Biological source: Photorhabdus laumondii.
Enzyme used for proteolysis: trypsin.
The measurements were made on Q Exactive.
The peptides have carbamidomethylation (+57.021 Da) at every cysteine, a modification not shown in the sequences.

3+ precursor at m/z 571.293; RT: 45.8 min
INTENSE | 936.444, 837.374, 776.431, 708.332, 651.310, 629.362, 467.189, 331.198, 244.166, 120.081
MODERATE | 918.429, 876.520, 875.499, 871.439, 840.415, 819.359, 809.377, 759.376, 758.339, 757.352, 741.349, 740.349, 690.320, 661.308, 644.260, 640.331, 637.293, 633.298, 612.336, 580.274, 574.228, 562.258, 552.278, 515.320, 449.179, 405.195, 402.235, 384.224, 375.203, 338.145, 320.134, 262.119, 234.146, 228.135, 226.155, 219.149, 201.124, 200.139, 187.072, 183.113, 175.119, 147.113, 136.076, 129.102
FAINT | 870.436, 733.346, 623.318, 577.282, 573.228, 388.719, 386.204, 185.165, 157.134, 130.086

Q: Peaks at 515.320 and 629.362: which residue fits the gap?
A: The separation is 114.042, consistent with asparagine (N) at residue mass 114.043.

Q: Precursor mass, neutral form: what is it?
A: That works out to 1710.857 Da: (m/z − 1.00728) × 3.

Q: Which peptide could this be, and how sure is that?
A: EAHELAGEVFNLASPK
Conf.: 99%

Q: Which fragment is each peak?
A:
Imm-F	120.081
b8	837.374
y7	776.431
y6	629.362
y2	244.166
y3	331.198
b9	936.444
b4	467.189
b6	651.310
b7	708.332
y5	515.320
internal FN	262.119
y4	402.235
b5	580.274
b3	338.145
y1	147.113
internal GE	187.072
b8-H2O	819.359
y4-H2O	384.224
y2-H2O	226.155
y1-H2O	129.102
y8	875.499
y6-NH3	612.336
a8	809.377
b6-H2O	633.298
b5-H2O	562.258
b4-H2O	449.179
internal NL	228.135
b7-H2O	690.320
b3-H2O	320.134
a5	552.278
b9-H2O	918.429
internal NL-CO	200.139
internal FNL	375.203
y7++	388.719
a6	623.318
y1-NH3	130.086
internal NLAS	386.204
Likely also present: DRGEDALIVYDDLSK, charge 3, m/z 570.28; its peaks: y2 234.146, b5 573.228, y5 577.282, b6 644.260, y6 740.349, b7 757.352, b8 870.436